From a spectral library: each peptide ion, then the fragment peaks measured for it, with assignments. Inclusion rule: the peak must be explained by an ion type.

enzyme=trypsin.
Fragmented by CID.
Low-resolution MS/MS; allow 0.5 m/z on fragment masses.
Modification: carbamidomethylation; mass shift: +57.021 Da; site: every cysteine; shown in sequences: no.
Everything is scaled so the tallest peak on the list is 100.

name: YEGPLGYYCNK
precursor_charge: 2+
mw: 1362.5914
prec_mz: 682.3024
#m/z	rel. int.	assignment
293.0	21	b2
350.0	8	b3
421.0	16	y3
507.8	15	y8(2+)
532.1	13	a5
536.3	100	y9(2+)
560.1	19	b5
567.0	9	y4-NH3
584.0	37	y4
585.0	13	y4+i
599.1	8	b6-H2O
617.1	19	b6
618.1	9	b6+i
673.5	74	p-H2O(2+)
762.1	8	b7-H2O
780.2	24	b7
781.1	12	b7+i
804.1	51	y6
805.0	34	y6+i
943.1	7	b8
1014.1	15	y8
1015.2	12	y8+i
1071.2	59	y9
1072.2	41	y9+i
//
Estimated confidence: 99%

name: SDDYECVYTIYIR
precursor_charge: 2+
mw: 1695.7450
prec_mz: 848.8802
#m/z	rel. int.	assignment
288.1	13	y2
451.1	81	y3
452.1	34	y3+i
564.1	22	y4
565.1	11	y4+i
591.9	15	b5-H2O
610.1	12	b5
665.2	57	y5
666.2	29	y5+i
747.7	24	y11(2+)
769.9	12	b6
828.2	100	y6
829.2	56	y6+i
839.6	19	p-H2O(2+)
869.1	27	b7
870.0	11	b7+i
927.2	24	y7
928.3	15	y7+i
1032.0	13	b8
1087.2	35	y8
1088.2	28	y8+i
1216.3	46	y9
1217.2	44	y9+i
//
Estimated confidence: 99%